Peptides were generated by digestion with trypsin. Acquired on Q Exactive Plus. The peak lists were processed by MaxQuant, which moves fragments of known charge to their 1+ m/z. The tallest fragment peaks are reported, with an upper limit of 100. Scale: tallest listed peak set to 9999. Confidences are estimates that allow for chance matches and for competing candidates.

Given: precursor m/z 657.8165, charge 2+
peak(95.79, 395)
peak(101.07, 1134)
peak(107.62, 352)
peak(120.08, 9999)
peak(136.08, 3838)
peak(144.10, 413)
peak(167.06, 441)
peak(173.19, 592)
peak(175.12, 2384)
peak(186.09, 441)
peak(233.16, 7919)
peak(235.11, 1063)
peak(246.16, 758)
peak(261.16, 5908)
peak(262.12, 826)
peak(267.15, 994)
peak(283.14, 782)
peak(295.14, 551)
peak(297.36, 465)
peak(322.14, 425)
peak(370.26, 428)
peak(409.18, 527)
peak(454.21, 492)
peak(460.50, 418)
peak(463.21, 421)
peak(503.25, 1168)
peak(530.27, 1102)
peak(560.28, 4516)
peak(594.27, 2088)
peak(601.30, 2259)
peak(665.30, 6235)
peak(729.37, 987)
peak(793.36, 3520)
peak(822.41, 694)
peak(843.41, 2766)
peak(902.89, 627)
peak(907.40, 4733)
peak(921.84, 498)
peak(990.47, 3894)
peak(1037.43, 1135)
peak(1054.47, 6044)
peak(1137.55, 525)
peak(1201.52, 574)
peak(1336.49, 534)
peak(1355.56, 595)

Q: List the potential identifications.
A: IFFNQANM[+15.9949]SAR
Posterior probability: 99%

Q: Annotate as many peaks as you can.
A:
175.12	y1+
246.16	y2+
594.27	y5+
665.30	y6+
793.36	y7+
907.40	y8+
454.21	y8++
1054.47	y9+
261.16	b2+
530.27	y5-CH4SO+
601.30	y6-CH4SO+
729.37	y7-CH4SO+
843.41	y8-CH4SO+
990.47	y9-CH4SO+
1137.55	y10-CH4SO+
233.16	a2+
186.09	AN internal
262.12	FN internal
267.15	FF-CO internal
295.14	FF internal
409.18	FFN internal
101.07	Imm-Q
120.08	Imm-F

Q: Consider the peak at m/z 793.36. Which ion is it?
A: The identity of the m/z 793.36 peak is y7+: the last 7 residues (QANMSAR), charge 1+.

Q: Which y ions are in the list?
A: y1, y2, y5, y6, y7, y8 and y9.